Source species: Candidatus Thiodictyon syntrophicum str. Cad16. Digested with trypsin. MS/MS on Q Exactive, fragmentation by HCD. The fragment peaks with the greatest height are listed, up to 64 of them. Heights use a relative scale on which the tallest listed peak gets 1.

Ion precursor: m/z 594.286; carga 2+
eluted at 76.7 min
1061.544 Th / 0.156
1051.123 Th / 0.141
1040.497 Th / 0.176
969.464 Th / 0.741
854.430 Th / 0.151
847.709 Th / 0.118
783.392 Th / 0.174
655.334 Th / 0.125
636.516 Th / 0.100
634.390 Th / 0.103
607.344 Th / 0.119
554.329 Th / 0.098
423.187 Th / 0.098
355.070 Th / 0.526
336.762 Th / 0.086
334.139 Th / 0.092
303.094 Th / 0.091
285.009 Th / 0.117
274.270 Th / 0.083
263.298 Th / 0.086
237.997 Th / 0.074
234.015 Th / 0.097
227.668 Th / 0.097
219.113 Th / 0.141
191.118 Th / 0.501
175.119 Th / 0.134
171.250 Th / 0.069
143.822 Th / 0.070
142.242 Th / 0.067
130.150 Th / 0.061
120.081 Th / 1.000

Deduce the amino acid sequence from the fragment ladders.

A precursor at m/z 594.286 with charge 2+ means a neutral mass of 1186.557 Da.

With water plus a proton (19.018) as the starting point, the y ladder from the C-terminus reads:
y1 175.119: +156.101 = R
y(n) 655.334: +480.215 = an unread stretch
y(n) 783.392: +128.058 = Q
y(n) 854.430: +71.038 = A
y(n) 969.464: +115.034 = D
y(n) 1040.497: +71.033 = A
What remains between the final y ion and the whole peptide (MH+)? 147.07 = F

b ions in order from the N-terminus, measured from a proton (1.007):
b2 219.113: +218.106 = a gap that fits A + F (order open)
b3 334.139: +115.026 = D

That gives FADAQ<gap 480.215>R; these steps do not settle the rest.

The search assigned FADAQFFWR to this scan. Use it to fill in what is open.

Gap 480.215 -> FFW (480.216)
Its calculated mass is 1186.556 Da, and the precursor gives 1186.557.

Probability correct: 0.99
Fragment assignments:
175.119 y1+
655.334 y4+
783.392 y5+
854.430 y6+
969.464 y7+
1040.497 y8+
219.113 b2+
334.139 b3+
191.118 a2+
120.081 immonium F